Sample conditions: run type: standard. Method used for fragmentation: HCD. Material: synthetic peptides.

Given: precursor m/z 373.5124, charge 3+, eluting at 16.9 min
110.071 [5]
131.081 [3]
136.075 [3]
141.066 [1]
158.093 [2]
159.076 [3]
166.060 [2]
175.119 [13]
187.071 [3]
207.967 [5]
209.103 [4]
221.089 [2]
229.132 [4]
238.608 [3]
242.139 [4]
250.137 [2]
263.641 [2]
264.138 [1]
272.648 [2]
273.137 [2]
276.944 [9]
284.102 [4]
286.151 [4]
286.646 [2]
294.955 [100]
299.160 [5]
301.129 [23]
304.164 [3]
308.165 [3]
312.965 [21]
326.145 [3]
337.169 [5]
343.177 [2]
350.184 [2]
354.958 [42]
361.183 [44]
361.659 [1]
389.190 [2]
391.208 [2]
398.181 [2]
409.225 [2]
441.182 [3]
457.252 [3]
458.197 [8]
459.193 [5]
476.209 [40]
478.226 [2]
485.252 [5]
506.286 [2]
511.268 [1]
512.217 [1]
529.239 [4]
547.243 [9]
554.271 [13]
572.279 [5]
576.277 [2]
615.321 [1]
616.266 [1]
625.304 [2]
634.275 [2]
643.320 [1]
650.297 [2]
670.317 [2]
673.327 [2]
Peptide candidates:
* YHAISADGER	confident, 99%
Modifications: none
Theoretical neutral mass: 1117.5152 Da
Error: +0.1 ppm
Intensity explained: 47%
Annotated peaks:
110.071 [5] imm(H)
131.081 [3] SA-CO internal
136.075 [3] imm(Y)
141.066 [1] SA-H2O internal
158.093 [2] y1-NH3
159.076 [3] SA internal
166.060 [2] unknown
175.119 [13] y1
187.071 [3] AD internal
207.967 [5] unknown
209.103 [4] HA internal
221.089 [2] unknown
229.132 [4] unknown
238.608 [3] y4++
242.139 [4] unknown
250.137 [2] unknown
263.641 [2] unknown
264.138 [1] unknown
272.648 [2] unknown
273.137 [2] a2
276.944 [9] unknown
284.102 [4] unknown
286.151 [4] y2-H2O
286.646 [2] b5++
294.955 [100] unknown
299.160 [5] unknown
301.129 [23] b2
304.164 [3] y2
308.165 [3] unknown
312.965 [21] unknown
326.145 [3] unknown
337.169 [5] unknown
343.177 [2] y3-H2O
350.184 [2] unknown
354.958 [42] unknown
361.183 [44] y3
361.659 [1] unknown
389.190 [2] unknown
391.208 [2] unknown
398.181 [2] unknown
409.225 [2] unknown
441.182 [3] unknown
457.252 [3] a4
458.197 [8] y4-H2O
459.193 [5] unknown
476.209 [40] y4
478.226 [2] y9++
485.252 [5] b4
506.286 [2] unknown
511.268 [1] unknown
512.217 [1] unknown
529.239 [4] y5-H2O
547.243 [9] y5
554.271 [13] b5-H2O
572.279 [5] b5
576.277 [2] unknown
615.321 [1] a6
616.266 [1] y6-H2O
625.304 [2] b6-H2O
634.275 [2] y6
643.320 [1] b6
650.297 [2] unknown
670.317 [2] unknown
673.327 [2] unknown